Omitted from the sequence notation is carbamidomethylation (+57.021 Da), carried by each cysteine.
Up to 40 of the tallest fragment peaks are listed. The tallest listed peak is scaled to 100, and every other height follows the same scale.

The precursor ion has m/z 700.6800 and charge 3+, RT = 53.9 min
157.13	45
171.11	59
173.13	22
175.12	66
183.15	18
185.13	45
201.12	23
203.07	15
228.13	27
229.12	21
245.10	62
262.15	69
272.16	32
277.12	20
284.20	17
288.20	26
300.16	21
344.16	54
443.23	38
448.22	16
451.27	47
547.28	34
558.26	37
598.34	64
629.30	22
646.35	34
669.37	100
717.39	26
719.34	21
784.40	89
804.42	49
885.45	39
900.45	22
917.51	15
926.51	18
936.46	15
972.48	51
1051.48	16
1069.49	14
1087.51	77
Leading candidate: GITPM[Oxidation]VVDAIDSTDAFYLR (prob. 99%)
Monoisotopic mass: 2099.0245 Da | Share of listed intensity explained: 72% | Cleavages seen: 12 of 18 | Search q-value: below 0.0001 | Taxon: Aliivibrio salmonicida
Interpreted peaks: y1+ at 175.12, y2+ at 288.20, y3+ at 451.27, y4+ at 598.34, y5+ at 669.37, y6+ at 784.40, y7+ at 885.45, y7++ at 443.23, y8+ at 972.48, y9+ at 1087.51, b2+ at 171.11, b3+ at 272.16, b9+ at 900.45, y9-H2O+ at 1069.49, internal-AI-CO at 157.13, internal-AI at 185.13, internal-ID-CO at 201.12, internal-DS at 203.07, internal-ID at 229.12, internal-PM[Oxidation] at 245.10, internal-DAI at 300.16, internal-PM[Oxidation]V at 344.16, internal-PM[Oxidation]VVD at 558.26, internal-PM[Oxidation]VVDA at 629.30

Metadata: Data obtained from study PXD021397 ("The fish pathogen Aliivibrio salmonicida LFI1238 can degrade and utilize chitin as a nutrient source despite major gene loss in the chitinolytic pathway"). The analysed material came from Aliivibrio salmonicida LFI1238. Sample conditions: strain: LFI1238; medium: minimal medium with 1% beta-chitin as sole carbon source; time: mid-exponential phase. Protein cleavage by trypsin. For these measurements the instrument was Q Exactive and fragmentation was done by HCD.